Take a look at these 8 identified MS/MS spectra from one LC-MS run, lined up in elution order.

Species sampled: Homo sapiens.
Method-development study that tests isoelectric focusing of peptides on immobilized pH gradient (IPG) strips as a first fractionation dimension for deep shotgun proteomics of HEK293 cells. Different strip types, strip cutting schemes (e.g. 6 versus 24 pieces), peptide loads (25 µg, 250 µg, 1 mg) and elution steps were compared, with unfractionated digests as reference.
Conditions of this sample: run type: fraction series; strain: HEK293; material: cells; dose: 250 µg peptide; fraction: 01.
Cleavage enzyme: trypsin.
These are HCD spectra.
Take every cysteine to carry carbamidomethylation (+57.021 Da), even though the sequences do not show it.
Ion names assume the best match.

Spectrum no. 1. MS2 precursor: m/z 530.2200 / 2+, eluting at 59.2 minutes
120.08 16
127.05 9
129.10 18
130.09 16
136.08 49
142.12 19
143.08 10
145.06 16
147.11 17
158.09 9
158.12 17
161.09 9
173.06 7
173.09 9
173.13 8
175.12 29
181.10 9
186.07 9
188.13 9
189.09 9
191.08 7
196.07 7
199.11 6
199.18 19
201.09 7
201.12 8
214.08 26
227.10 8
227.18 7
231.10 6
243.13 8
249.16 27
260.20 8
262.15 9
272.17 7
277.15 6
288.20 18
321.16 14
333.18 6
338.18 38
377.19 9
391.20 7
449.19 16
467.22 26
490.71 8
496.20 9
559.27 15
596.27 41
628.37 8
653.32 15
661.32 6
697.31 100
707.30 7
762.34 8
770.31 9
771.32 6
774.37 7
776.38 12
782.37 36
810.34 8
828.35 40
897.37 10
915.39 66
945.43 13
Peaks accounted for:
175.12	y1
338.18	y2
467.22	y3
596.27	y4
697.31	y5
828.35	y6
915.39	y7
145.06	b1
158.09	y1-NH3
810.34	y6-H2O
897.37	y7-H2O
449.19	y7-H2O^2+
214.08	b2-H2O
231.10	int TE
136.08	imm. Y
Candidates, best first:
#1 [Carbamyl]-TSMTEEYR	99%
Elemental formula: C42H66N12O18S; Share of listed intensity explained: 47%; Backbone bonds with an ion: 7 of 7; Taxon: Homo sapiens

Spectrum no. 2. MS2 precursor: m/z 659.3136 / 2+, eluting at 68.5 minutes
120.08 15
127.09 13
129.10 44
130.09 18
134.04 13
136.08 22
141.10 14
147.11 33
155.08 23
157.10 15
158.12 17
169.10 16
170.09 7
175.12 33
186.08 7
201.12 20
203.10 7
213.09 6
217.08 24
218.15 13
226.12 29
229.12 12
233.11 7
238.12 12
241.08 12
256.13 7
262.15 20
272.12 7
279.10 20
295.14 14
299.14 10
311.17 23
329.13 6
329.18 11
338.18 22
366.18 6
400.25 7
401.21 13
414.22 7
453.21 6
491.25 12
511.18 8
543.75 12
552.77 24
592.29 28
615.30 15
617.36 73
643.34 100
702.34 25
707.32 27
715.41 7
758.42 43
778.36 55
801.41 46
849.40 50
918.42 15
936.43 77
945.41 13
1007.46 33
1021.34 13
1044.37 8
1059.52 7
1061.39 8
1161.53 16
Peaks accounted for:
147.11	y1
218.15	y2
491.25	y5
592.29	y6
707.32	y7
778.36	y8
849.40	y9
936.43	y10
1007.46	y11
552.77	y12^2+
1161.53	y13
157.10	b1
311.17	b3
130.09	y1-NH3
201.12	y2-NH3
329.18	y3-H2O
918.42	y10-H2O
543.75	y12-H2O^2+
129.10	a1
226.12	int GPA
238.12	int PAS-H2O
256.13	int PAS
Candidates, best first:
#1 [Carbamyl]-LGPASAADTGSEAK	99%
Elemental formula: C53H88N16O23; Share of listed intensity explained: 43%; Backbone bonds with an ion: 11 of 13; Taxon: Homo sapiens

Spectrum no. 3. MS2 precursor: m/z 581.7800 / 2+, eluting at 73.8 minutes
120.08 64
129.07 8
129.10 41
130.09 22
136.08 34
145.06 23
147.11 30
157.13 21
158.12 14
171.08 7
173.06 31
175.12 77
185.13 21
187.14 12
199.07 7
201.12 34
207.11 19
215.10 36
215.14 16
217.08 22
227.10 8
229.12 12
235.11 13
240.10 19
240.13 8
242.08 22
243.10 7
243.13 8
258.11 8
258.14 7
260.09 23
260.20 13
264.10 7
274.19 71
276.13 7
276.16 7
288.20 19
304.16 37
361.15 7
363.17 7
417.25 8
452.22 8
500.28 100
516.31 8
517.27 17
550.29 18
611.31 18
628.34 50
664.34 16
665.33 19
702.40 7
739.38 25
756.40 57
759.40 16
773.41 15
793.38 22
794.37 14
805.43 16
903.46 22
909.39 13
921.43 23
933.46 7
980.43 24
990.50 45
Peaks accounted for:
175.12	y1
274.19	y2
500.28	y4
628.34	y5
756.40	y6
903.46	y7
990.50	y8
173.06	b1
260.09	b2
611.31	y5-NH3
739.38	y6-NH3
242.08	b2-H2O
145.06	a1
201.12	int EV-CO
207.11	int SF-CO
227.10	int PE
229.12	int EV
235.11	int SF
276.13	int FQ
363.17	int SFQ
120.08	imm. F
Candidates, best first:
#1 [Carbamyl]-ESFQQPEVR	90%
Elemental formula: C49H75N15O18; Share of listed intensity explained: 51%; Backbone bonds with an ion: 7 of 8; Taxon: Homo sapiens

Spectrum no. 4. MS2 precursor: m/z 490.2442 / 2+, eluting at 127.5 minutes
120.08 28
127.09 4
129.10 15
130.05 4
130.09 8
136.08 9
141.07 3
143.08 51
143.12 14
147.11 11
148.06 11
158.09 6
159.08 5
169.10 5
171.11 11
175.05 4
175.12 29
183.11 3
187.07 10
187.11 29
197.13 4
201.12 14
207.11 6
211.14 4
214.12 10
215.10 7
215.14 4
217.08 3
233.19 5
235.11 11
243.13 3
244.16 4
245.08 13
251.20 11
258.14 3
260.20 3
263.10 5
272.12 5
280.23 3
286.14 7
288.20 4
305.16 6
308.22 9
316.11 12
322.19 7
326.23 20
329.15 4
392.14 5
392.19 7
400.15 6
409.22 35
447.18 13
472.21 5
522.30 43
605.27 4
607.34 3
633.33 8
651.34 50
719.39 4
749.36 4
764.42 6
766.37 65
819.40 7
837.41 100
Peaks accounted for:
175.12	y1
322.19	y2
409.22	y3
522.30	y4
651.34	y5
766.37	y6
837.41	y7
143.08	b1
214.12	b2
329.15	b3
158.09	y1-NH3
305.16	y2-NH3
392.19	y3-NH3
633.33	y5-H2O
819.40	y7-H2O
159.08	int AD-CO
183.11	int IS-H2O
187.07	int AD
201.12	int IS
207.11	int SF-CO
215.14	int EI-CO
217.08	int DE-CO
235.11	int SF
243.13	int EI
245.08	int DE
316.11	int ADE
120.08	imm. F
Candidates, best first:
#1 [Carbamyl]-VADEISFR	99%
Elemental formula: C42H66N12O15; Share of listed intensity explained: 66%; Backbone bonds with an ion: 7 of 7; Taxon: Homo sapiens

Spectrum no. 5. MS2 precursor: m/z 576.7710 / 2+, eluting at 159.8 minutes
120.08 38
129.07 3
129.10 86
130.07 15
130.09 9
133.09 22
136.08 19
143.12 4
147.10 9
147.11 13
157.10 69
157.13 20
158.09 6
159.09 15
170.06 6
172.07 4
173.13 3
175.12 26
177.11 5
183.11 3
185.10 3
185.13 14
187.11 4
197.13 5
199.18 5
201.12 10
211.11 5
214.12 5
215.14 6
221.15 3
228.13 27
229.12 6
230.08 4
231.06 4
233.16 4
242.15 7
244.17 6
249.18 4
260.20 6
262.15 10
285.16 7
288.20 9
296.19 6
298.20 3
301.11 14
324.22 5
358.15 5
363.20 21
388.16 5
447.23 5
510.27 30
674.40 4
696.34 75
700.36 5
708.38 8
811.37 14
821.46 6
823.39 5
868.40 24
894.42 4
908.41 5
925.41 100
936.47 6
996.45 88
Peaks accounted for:
175.12	y1
262.15	y2
363.20	y3
510.27	y4
696.34	y5
811.37	y6
868.40	y7
925.41	y8
996.45	y9
157.10	b1
228.13	b2
285.16	b3
158.09	y1-NH3
129.10	a1
129.07	int AG
230.08	int GGD
301.11	int AGGD
120.08	imm. F
159.09	imm. W
Candidates, best first:
#1 [Carbamyl]-LAGGDWFTSR	99%
Elemental formula: C51H73N15O16; Share of listed intensity explained: 68%; Backbone bonds with an ion: 9 of 9; Taxon: Homo sapiens

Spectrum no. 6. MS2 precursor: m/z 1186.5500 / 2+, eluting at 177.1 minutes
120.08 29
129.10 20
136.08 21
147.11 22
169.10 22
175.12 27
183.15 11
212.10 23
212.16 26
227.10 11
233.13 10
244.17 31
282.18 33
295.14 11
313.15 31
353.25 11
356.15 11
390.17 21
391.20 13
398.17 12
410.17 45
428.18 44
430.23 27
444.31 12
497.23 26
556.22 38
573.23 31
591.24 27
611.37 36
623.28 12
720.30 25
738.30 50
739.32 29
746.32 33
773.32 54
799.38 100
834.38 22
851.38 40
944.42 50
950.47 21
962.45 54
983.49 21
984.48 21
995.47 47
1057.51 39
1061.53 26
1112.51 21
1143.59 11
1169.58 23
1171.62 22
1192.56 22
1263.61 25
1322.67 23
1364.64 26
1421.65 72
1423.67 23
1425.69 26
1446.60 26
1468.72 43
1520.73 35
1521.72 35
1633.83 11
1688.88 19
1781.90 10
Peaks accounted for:
147.11	y1
244.17	y2
799.38	y7
962.45	y8
1061.53	y9
1192.56	y10
1263.61	y11
1364.64	y12
1421.65	y13
1520.73	y14
1633.83	y15
428.18	b4
591.24	b5
738.30	b6
851.38	b7
950.47	b8
129.10	y1-H2O
410.17	b4-H2O
573.23	b5-H2O
720.30	b6-H2O
834.38	b7-NH3
212.10	int PN
227.10	int PE
295.14	int PNT-H2O
313.15	int PNT
356.15	int PEE
390.17	int YPE
556.22	int PEEAE
623.28	int PNTYF
120.08	imm. F
136.08	imm. Y
1521.72	y14 M+1
Candidates, best first:
#1 DPNTYFIVGTAMVYPEEAEPK via the M+1 peak	90%
Elemental formula: C108H159N23O35S; Share of listed intensity explained: 55%; Backbone bonds with an ion: 13 of 20; Taxon: Homo sapiens

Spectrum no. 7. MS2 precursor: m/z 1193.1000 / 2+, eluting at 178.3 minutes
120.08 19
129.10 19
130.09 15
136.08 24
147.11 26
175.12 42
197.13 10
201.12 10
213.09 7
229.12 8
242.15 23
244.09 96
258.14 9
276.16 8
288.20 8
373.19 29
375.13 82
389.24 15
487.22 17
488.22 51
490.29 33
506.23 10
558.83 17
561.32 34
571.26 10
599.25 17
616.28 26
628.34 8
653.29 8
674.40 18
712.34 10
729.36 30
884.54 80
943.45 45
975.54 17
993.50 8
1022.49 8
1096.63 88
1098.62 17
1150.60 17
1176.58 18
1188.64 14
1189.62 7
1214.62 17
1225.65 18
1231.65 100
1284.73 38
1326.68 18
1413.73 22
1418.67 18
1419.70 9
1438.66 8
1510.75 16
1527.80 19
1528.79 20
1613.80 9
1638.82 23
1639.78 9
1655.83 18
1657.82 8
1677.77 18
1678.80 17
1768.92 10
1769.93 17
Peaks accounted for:
147.11	y1
276.16	y2
389.24	y3
490.29	y4
561.32	y5
674.40	y6
884.54	y8
1096.63	y10
1225.65	y11
1413.73	y13
1527.80	y14
1655.83	y15
1768.92	y16
244.09	b2
375.13	b3
488.22	b4
616.28	b5
729.36	b6
129.10	y1-H2O
130.09	y1-NH3
258.14	y2-H2O
1510.75	y14-NH3
1638.82	y15-NH3
599.25	b5-NH3
712.34	b6-NH3
213.09	int PD
242.15	int LQ
373.19	int QML
1769.93	y16 M+1
Candidates, best first:
#1 DQMLQIQNSTEPDPLLATLEK via the M+1 peak	90%
Elemental formula: C102H170N26O37S; Share of listed intensity explained: 58%; Backbone bonds with an ion: 16 of 20; Taxon: Homo sapiens

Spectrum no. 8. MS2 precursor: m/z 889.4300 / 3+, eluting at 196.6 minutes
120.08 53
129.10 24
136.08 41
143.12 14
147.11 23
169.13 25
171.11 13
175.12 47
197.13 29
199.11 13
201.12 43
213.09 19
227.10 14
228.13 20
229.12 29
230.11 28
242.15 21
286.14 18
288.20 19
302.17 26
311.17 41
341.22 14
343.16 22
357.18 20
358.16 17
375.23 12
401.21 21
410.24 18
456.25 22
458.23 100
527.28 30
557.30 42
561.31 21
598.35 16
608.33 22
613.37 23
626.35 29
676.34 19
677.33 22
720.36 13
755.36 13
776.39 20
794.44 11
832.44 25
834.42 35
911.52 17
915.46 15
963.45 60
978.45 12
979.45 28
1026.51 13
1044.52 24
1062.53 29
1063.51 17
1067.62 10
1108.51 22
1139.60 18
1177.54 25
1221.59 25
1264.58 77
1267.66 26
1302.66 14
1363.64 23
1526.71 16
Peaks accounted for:
175.12	y1
401.21	y3
458.23	y4
557.30	y5
720.36	y6
834.42	y7
963.45	y8
1062.53	y9
1177.54	y10
1264.58	y11
1363.64	y12
1526.71	y13
286.14	b3
343.16	b4
456.25	b5
527.28	b6
626.35	b7
794.44	b9
1139.60	b12
1302.66	b13
1044.52	y9-H2O
598.35	a7
143.12	int GL-CO
169.13	int VP-CO
171.11	int GL
197.13	int VP
199.11	int PT
227.10	int PE
228.13	int GLG
242.15	int GLA
341.22	int GLGL
677.33	int PAPTFY
120.08	imm. F
136.08	imm. Y
Candidates, best first:
#1 DGLGLAVPAPTFYVSDVENYVGPER via the M+1 peak	90%
Elemental formula: C121H181N29O39; Share of listed intensity explained: 60%; Backbone bonds with an ion: 18 of 24; Taxon: Homo sapiens
Likely co-fragmented peptide: DLEEALEM[Oxidation]GVDWSLR (2+), giving b2 229.12, y2 288.20, b3 358.16, y3 375.23, y4 561.31, y5 676.34, y9 1108.51, y10 1221.59